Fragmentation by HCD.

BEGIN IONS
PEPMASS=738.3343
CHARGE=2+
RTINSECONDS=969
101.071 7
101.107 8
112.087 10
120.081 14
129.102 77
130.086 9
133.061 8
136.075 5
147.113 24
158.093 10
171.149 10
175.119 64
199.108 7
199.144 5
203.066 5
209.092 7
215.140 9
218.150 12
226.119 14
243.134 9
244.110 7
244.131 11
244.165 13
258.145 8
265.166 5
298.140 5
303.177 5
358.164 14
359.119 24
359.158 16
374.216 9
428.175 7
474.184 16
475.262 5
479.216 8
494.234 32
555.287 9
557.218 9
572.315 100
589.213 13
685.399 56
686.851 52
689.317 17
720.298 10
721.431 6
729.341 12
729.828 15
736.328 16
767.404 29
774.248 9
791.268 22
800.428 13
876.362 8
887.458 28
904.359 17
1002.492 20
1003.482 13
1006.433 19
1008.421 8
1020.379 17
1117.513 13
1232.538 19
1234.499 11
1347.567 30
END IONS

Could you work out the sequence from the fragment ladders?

With m/z 738.3343 and charge 2+, the precursor has a neutral mass of 1474.654 Da.

y series (read from the C-terminus; start 19.018, water plus a proton):
y1 175.119: +156.101 = R
y2 303.177: +128.058 = Q
y3 374.216: +71.039 = A
y4 475.262: +101.046 = T
y5 572.315: +97.053 = P
y6 685.399: +113.084 = L/I
y7 800.428: +115.029 = D
y8 887.458: +87.030 = S
y9 1002.492: +115.034 = D
y10 1117.513: +115.021 = D
y11 1232.538: +115.025 = D
y12 1347.567: +115.029 = D
End of the y ladder to MH+: 128.09 = K

b fragments, read from the N-terminus, starting with one proton (1.007):
b2 244.131: +243.124 = maybe D + K, or R + S; order not shown
b3 359.158: +115.027 = D
b4 474.184: +115.026 = D
b5 589.213: +115.029 = D
b7 791.268: +202.055 = maybe D + S; order not shown
b8 904.359: +113.091 = L/I

matched_peptide = KDDDDSDIPTAQR; calculated_mass = 1474.654 Da. The steps do not tell L from I, so the letters chosen there are not shown by the ladders.

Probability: 99%
Annotation: immonium Q = 101.07, a1 = 101.11, immonium R-17 = 112.09, y1-17 = 158.09, y1 = 175.12, internal PT = 199.11, internal DS = 203.07, b2-18 = 226.12, b2 = 244.13, y2 = 303.18, b3 = 359.16, y3 = 374.22, b4 = 474.18, y4 = 475.26, y5-17 = 555.29, y5 = 572.32, b5 = 589.21, y6 = 685.40, precursor-17(2+) = 729.83, b7-17 = 774.25, b7 = 791.27, y7 = 800.43, a8 = 876.36, y8 = 887.46, b8 = 904.36, y9 = 1002.49, y10 = 1117.51, y11 = 1232.54, y12 = 1347.57